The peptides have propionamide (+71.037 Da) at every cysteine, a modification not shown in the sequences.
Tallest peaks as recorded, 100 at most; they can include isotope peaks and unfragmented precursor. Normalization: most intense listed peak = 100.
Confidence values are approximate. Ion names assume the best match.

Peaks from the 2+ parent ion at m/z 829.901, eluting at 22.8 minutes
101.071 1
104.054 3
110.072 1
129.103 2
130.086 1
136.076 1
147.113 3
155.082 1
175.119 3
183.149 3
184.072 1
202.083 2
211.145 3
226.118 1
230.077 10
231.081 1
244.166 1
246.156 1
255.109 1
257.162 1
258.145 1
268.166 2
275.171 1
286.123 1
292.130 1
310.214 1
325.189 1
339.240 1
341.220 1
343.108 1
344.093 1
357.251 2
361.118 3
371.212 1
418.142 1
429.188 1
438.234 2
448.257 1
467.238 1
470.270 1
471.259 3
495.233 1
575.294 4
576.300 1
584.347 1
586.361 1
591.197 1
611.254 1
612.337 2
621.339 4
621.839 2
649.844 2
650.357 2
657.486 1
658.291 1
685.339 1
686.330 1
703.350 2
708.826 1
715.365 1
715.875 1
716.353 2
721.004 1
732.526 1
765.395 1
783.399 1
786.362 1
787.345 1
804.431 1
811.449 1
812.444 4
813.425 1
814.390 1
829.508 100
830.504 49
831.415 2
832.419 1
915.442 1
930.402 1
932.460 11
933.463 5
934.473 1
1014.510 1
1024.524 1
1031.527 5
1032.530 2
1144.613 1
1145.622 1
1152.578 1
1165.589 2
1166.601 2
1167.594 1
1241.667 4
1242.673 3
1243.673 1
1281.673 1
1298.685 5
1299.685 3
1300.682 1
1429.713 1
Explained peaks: 147.113 [y1 +K], 275.171 [y2 +Q], 438.234 [y3 +Y], 575.294 [y4 +H], 703.350 [y5 +Q], 932.460 [y7 +TQ], 1031.527 [y8 +V], 1144.613 [y9 +L], 1241.667 [y10 +P], 621.339 [y10 2+], 1298.685 [y11 +G], 649.844 [y11 2+], 1429.713 [y12 +M], 715.365 [y12 2+], 230.077 [b2 +ND], 361.118 [b3 +M], 418.142 [b4 +G], 129.103 [y1-H2O], 130.086 [y1-NH3], 257.162 [y2-H2O], 258.145 [y2-NH3], 686.330 [y5-NH3], 814.390 [y6-NH3], 915.442 [y7-NH3], 1014.510 [y8-NH3], 612.337 [y10-H2O 2+], 1281.673 [y11-NH3], 343.108 [b3-H2O], 344.093 [b3-NH3], 611.254 [b6-NH3], 202.083 [a2], 155.082 [GP internal], 183.149 [PL-CO internal], 211.145 [PL internal], 268.166 [GPL internal], 286.123 [MGP internal], 292.130 [YQ internal], 310.214 [PLV internal], 429.188 [QHY internal], 495.233 [TQQH internal], 101.071 [imm(Q)], 104.054 [imm(M)], 110.072 [imm(H)], 136.076 [imm(Y)], 231.081 [b2 isotope], 576.300 [y4 isotope], 621.839 [y10 2+ isotope], 933.463 [y7 isotope], 934.473 [y7 2nd isotope], 1032.530 [y8 isotope], 1145.622 [y9 isotope], 1242.673 [y10 isotope], 1243.673 [y10 2nd isotope], 1299.685 [y11 isotope], 1300.682 [y11 2nd isotope]
ID: NDMGPLVTQQHYQK
Est. probability: 0.99
Modified residues: none
Monoisotopic mass: 1657.7882 Da
Matched intensity: 37%
Residues whose order the peaks leave open: N1-D2, T8-Q9

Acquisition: Enzymatic digestion was performed using trypsin. Data were collected on Q Exactive.